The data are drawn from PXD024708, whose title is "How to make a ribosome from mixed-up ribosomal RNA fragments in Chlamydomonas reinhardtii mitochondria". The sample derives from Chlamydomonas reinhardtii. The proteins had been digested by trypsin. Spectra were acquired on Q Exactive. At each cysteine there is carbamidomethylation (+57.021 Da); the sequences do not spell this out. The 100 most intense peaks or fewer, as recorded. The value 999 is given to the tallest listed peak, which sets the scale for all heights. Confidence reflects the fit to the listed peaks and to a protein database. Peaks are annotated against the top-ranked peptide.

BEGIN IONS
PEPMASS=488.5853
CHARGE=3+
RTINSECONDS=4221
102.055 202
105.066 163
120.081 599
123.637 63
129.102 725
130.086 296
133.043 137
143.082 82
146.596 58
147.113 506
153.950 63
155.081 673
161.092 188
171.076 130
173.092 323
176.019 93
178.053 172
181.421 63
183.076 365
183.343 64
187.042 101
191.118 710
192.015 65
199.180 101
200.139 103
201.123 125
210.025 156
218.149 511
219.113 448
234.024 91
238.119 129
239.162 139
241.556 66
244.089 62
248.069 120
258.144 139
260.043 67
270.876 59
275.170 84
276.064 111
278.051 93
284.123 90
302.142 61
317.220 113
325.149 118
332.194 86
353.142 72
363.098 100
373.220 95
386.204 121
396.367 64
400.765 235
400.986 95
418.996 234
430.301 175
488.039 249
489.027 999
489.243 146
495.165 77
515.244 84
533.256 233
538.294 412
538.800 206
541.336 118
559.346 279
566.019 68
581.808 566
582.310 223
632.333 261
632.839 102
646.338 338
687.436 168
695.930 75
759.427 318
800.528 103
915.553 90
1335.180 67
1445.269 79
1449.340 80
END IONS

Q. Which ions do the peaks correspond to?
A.
a(1) 102.055
y(1)-H2O 129.102
y(1)-NH3 130.086
immonium C(cam) 133.043
y(1) 147.113
a(2) 173.092
b(2)-H2O 183.076
y(2)-H2O 200.139
y(2)-NH3 201.123
y(2) 218.149
b(3)-H2O 284.123
y(3) 317.220
int. SCD 363.098
y(7)^2 400.765
y(4) 430.301
y(9)^2 538.294
y(9)^2 isotope 538.800
y(5)-H2O 541.336
y(5) 559.346
y(10)^2 581.808
y(10)^2 isotope 582.310
y(11)^2 632.333
y(11)^2 isotope 632.839
y(6) 687.436
y(7) 800.528
y(8) 915.553

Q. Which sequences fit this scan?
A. EATSCDLKELVAK
Probability: 99%

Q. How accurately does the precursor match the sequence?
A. Theory gives m/z 488.5852; the error is then +0.2 ppm.